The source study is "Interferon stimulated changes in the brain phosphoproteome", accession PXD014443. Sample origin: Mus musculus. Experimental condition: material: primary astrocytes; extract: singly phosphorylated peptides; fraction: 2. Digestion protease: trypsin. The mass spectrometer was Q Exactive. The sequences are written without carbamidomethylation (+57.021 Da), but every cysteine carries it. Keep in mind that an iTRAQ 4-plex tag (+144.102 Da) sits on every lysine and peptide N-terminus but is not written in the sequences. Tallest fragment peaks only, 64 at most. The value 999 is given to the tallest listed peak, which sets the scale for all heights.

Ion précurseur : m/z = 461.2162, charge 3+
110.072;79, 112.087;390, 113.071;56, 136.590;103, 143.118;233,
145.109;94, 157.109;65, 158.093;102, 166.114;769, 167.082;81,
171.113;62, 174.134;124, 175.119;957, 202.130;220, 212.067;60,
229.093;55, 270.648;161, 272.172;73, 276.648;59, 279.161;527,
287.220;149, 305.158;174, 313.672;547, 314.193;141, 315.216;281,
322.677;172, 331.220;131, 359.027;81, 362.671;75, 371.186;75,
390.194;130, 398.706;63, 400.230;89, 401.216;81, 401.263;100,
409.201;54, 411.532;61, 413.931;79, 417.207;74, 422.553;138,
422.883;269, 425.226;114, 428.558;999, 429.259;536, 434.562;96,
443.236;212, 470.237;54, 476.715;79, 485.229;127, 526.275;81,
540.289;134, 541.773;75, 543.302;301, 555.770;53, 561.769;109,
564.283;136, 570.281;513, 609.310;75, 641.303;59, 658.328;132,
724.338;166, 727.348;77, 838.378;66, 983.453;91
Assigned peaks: 112.09: imm(R-NH3); 145.11: whole tag; 157.11: y_1-H2O; 158.09: y_1-NH3; 166.11: y_2 2+; 174.13: a_1; 175.12: y_1; 202.13: b_1; 229.09: internal NN; 270.65: y_4-NH3 2+; 279.16: y_4 2+; 287.22: a_2; 313.67: y_5-H3PO4 2+; 314.19: y_2-NH3; 315.22: b_2; 331.22: y_2; 371.19: y_6-H3PO4 2+; 401.26: a_3; 428.56: p-H3PO4 3+; 429.26: b_3; 443.24: y_3-NH3; 485.23: y_8-H3PO4 2+; 526.28: b_4-NH3; 540.29: y_4-NH3; 541.77: y_9-H3PO4 2+; 543.30: b_4; 641.30: b_5-NH3; 658.33: b_5; 727.35: b_6-H3PO4
Putative peptide: GLNNDS[+79.9663]PERR
Probability: 99%
Lower-ranked matches: -
Modifications: phosphorylation on S6
Formula: C49[13C]3H89N19[15N]O22P
Calculated mass: 1380.6269 Da
Intensity explained: 66%
Bond coverage: 8 of 9
Protein's organism: Mus musculus
Measured neutral mass: 1380.627 Da